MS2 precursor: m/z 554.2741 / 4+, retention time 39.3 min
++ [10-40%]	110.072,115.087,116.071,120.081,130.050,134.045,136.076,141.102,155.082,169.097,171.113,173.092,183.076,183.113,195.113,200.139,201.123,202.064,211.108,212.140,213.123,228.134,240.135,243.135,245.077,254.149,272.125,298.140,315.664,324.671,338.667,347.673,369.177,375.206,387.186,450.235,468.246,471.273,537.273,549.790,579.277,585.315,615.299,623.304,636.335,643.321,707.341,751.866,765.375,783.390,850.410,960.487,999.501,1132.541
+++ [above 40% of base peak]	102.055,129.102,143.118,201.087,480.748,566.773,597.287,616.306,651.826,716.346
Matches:
- EVKEEPAEAVGDWRKNIED | 90%
Theoretical neutral mass: 2213.0600 Da
Intensity explained: 66%
Protein: Troponin I (B9VJM2)
Precursor neutral mass: 2213.067 Da
Order taken from the database: E1-E5, G11-D12, W13-E18
Peak annotations: 102.055 = a1; 134.045 = y1; 141.102 = internal-PA-CO; 143.118 = internal-AV-CO; 169.097 = internal-PA; 171.113 = internal-AV; 173.092 = internal-AE-CO; 183.076 = internal-AE-H2O; 200.139 = internal-NI-CO; 201.087 = internal-AE; 201.123 = a2; 211.108 = b2-H2O; 228.134 = internal-NI; 243.135 = internal-IE; 245.077 = y2-H2O; 272.125 = internal-AEA; 298.140 = internal-EPA; 347.673 = b6-H2O^2; 369.177 = internal-PAEA; 387.186 = internal-KEE; 468.246 = b4-H2O; 480.748 = y7^2; 566.773 = y9^2; 597.287 = b5-H2O; 615.299 = b5; 616.306 = y10^2; 651.826 = y11^2; 707.341 = y12-H2O^2; 716.346 = y12^2; 751.866 = y13^2; 765.375 = b7-H2O; 783.390 = b7; 960.487 = y7; 1132.541 = y9

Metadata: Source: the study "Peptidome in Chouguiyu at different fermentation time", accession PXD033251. The biological material was derived from Siniperca chuatsi. The study profiles the peptidome of Chouguiyu, a traditional fermented mandarin fish, after 0, 4 and 8 days of fermentation, with three samples per time point. It aims to identify ACE inhibitory peptides, their precursor proteins, and the microbes whose proteases may form them. The sample: material: fermented fish (Chouguiyu); treatment: spontaneous fermentation; time: 8 days fermentation; extract: peptide extract (0.01 M HCl, ethanol deproteinised). The peptides went into the measurement without being digested by a protease. The spectra come from Q Exactive HF, and fragmentation was by HCD.